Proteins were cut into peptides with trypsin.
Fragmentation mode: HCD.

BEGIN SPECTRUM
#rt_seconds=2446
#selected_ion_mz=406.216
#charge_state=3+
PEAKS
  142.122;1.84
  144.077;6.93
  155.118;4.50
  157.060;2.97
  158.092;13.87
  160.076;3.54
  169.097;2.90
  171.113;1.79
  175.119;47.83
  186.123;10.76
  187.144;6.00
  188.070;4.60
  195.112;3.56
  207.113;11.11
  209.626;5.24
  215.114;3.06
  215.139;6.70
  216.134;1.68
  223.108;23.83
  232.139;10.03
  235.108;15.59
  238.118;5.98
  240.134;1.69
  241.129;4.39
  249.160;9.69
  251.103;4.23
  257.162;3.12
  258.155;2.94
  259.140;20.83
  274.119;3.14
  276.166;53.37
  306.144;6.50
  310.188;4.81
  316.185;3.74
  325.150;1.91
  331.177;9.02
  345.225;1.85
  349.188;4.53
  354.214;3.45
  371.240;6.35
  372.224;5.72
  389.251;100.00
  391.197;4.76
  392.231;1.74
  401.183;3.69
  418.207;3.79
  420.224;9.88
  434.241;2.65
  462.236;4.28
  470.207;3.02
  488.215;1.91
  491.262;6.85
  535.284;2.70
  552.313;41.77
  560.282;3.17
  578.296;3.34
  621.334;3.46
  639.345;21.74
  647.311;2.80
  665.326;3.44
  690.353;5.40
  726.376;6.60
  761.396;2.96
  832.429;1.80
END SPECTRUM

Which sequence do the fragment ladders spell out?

The precursor at m/z 406.216 with charge 3+ has a neutral mass of 1215.626 Da.

y series, read from the C-terminus, beginning at water plus a proton (19.018):
y1 175.119: +156.101 = R
y2 276.166: +101.047 = T
y3 389.251: +113.085 = L/I
y4 552.313: +163.062 = Y
y5 639.345: +87.032 = S
y6 726.376: +87.031 = S
Delta mass, final y ion to intact peptide (MH+): 490.26 = unidentified residues

b fragments, read from the N-terminus, starting with one proton (1.007):
b2 186.123: +185.116 = a gap that could be G + K
b3 349.188: +163.065 = Y
b4 420.224: +71.036 = A
b5 491.262: +71.038 = A
b6 578.296: +87.034 = S
b7 665.326: +87.030 = S

Reading, N- to C-terminus: [185.116 Da]YAASSYLTR (unresolved stretches are given as masses). L is written for L/I.

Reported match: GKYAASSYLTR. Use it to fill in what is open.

185.116 Da is GK, whose residues add up to 185.116.
The whole peptide comes to 1215.625 Da, against 1215.626 measured.

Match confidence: very high
Marked peaks:
- y1 +R, 175.119
- y2 +T, 276.166
- y3 +L, 389.251
- y4 +Y, 552.313
- y5 +S, 639.345
- y6 +S, 726.376
- b2 +GK, 186.123
- b3 +Y, 349.188
- b4 +A, 420.224
- b5 +A, 491.262
- b6 +S, 578.296
- b7 +S, 665.326
- y1-NH3, 158.092
- y2-H2O, 258.155
- y2-NH3, 259.140
- y3-H2O, 371.240
- y3-NH3, 372.224
- y4-NH3, 535.284
- y5-H2O, 621.334
- b2-NH3, 169.097
- b3-H2O, 331.177
- b6-H2O, 560.282
- b7-H2O, 647.311
- b9-H2O 2+, 462.236
- a4, 392.231
- internal LT-CO, 187.144
- internal YA-CO, 207.113
- internal LT, 215.139
- internal SY-CO, 223.108
- internal YA, 235.108
- internal SY, 251.103
- internal YAA, 306.144
- internal KYAA, 434.241